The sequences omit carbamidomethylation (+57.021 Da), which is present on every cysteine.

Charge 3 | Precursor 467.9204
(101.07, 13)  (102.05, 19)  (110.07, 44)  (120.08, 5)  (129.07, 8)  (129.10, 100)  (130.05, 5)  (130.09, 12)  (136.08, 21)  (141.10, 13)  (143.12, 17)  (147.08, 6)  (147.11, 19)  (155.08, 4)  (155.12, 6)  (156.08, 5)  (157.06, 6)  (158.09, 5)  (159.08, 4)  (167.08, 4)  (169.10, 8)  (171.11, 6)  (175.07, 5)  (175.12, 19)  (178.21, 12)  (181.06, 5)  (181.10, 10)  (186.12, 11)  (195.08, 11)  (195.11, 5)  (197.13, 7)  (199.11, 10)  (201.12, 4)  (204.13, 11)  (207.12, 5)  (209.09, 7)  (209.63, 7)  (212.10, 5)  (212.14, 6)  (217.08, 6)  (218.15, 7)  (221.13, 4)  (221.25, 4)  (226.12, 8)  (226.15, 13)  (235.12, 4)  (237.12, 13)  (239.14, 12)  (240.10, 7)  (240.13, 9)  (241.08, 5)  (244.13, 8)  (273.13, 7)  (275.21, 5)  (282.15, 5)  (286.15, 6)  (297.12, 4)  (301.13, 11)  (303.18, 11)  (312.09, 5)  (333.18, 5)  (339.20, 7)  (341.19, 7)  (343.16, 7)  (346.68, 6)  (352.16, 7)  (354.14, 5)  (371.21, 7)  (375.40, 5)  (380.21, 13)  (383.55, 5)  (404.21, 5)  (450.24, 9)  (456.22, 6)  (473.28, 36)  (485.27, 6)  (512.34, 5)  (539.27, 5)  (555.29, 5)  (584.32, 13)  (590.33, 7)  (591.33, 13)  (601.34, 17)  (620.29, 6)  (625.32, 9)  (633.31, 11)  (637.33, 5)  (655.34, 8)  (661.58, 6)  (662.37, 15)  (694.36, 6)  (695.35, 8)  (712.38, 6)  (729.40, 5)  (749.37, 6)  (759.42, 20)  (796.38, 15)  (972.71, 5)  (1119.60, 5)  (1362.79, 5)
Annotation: none made
Best candidate: unknown
Measured neutral mass: 1400.739 Da

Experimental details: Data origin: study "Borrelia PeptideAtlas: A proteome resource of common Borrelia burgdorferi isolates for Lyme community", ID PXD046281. Species sampled: Borreliella burgdorferi.